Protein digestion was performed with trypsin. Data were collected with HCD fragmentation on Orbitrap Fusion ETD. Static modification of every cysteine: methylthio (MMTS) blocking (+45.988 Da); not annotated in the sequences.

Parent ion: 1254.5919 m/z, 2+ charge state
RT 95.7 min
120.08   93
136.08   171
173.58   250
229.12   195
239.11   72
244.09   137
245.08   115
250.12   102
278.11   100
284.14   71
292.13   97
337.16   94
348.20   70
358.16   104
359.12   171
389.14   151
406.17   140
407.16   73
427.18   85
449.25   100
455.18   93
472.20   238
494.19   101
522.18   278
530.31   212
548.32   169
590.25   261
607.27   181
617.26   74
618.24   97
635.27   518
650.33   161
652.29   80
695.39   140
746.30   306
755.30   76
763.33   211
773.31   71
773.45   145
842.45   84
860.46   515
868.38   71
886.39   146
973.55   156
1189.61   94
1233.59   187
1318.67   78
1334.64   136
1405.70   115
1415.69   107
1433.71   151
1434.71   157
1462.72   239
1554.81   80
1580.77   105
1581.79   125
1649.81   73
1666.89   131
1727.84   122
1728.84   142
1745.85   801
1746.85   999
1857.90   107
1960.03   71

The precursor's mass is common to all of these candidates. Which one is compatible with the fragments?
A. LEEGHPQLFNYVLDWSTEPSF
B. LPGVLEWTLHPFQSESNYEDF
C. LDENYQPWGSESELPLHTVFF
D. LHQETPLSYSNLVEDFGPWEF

The answer is C. The b and y ion matches total 0 for A, 0 for B, 13 for C and 0 for D.

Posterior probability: 99%
Peaks accounted for: 120.08 = Imm-F | 136.08 = Imm-Y | 229.12 = b2 | 239.11 = internal-HT | 244.09 = internal-EN | 245.08 = internal-DE | 250.12 = internal-NY-28 | 278.11 = internal-NY | 284.14 = internal-PW | 292.13 = internal-YQ | 348.20 = internal-PLH | 358.16 = b3 | 359.12 = internal-DEN | 389.14 = internal-ENY-18 | 406.17 = internal-NYQ | 407.16 = internal-ENY | 449.25 = internal-PLHT | 455.18 = b4-17 | 472.20 = b4 | 522.18 = internal-DENY | 548.32 = internal-PLHTV | 607.27 = a5 | 617.26 = b5-18 | 618.24 = b5-17 | 635.27 = b5 | 650.33 = y5 | 695.39 = internal-PLHTVF | 746.30 = b6-17 | 763.33 = b6 | 860.46 = y7 | 973.55 = y8 | 1189.61 = y10 | 1318.67 = y11 | 1405.70 = y12 | 1462.72 = y13 | 1727.84 = y15-18 | 1728.84 = y15-18 isotope | 1745.85 = y15 | 1746.85 = y15 isotope